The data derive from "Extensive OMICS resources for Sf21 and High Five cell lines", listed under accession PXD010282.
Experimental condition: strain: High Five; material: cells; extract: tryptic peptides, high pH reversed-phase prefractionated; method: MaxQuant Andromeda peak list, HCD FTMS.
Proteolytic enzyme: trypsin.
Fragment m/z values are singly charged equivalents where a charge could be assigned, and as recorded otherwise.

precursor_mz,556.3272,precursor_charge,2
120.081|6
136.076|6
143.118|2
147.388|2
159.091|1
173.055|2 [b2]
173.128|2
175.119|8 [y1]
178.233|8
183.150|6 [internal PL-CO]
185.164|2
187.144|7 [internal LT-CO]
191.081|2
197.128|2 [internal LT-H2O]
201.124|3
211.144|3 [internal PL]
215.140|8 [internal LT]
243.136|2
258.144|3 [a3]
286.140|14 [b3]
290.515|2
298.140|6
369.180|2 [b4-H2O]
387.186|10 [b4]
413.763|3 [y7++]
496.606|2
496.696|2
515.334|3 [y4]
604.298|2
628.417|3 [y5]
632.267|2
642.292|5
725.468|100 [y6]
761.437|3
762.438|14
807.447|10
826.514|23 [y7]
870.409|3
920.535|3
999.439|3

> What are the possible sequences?
DGLTPLQLVR
Estimated confidence: confident, 99%
Next best: none found

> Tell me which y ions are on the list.
y1, y4, y5, y6 and y7.